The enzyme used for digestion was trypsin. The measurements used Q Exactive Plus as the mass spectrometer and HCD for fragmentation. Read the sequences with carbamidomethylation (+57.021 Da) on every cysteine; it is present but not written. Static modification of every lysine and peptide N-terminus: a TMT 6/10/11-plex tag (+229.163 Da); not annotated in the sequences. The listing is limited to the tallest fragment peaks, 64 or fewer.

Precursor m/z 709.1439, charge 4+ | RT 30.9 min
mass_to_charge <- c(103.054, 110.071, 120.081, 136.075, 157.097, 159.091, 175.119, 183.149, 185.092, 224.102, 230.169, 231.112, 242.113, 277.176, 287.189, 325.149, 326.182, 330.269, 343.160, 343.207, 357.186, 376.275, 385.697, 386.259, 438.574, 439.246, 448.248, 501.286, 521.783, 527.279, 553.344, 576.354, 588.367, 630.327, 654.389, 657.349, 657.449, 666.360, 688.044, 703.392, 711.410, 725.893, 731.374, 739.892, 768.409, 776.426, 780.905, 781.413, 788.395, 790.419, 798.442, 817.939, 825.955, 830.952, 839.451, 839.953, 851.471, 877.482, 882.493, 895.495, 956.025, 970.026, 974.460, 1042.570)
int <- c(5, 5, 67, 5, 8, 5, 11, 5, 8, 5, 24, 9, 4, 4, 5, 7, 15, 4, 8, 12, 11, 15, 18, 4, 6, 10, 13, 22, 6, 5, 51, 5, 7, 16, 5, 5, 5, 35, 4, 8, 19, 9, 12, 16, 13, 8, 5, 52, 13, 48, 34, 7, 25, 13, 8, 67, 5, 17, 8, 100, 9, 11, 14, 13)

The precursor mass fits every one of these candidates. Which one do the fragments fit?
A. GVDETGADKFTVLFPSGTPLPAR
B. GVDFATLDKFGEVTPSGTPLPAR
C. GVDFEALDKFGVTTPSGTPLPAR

Best fit: A

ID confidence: 99%
Peak identities:
* 175.119 = y1 +R
* 343.207 = y3 +PA
* 553.344 = y5 +PL
* 277.176 = y5²⁺
* 654.389 = y6 +T
* 711.410 = y7 +G
* 798.442 = y8 +S
* 895.495 = y9 +P
* 448.248 = y9²⁺
* 1042.570 = y10 +F
* 521.783 = y10²⁺
* 287.189 = b1 +G
* 386.259 = b2 +V
* 501.286 = b3 +D
* 630.327 = b4 +E
* 731.374 = b5 +T
* 788.395 = b6 +G
* 974.460 = b8 +AD
* 666.360 = b9²⁺ +K
* 739.892 = b10²⁺ +F
* 790.419 = b11²⁺ +T
* 839.953 = b12²⁺ +V
* 970.026 = b14²⁺ +LF
* 326.182 = y3-NH3
* 781.413 = y8-NH3
* 877.482 = y9-H2O
* 439.246 = y9-H2O²⁺
* 657.349 = b9-H2O²⁺
* 830.952 = b12-H2O²⁺
* 157.097 = PS-CO internal
* 185.092 = PS internal
* 224.102 = PSG-H2O internal
* 242.113 = PSG internal
* 343.160 = PSGT internal
* 120.081 = immonium F
* 230.169 = intact tag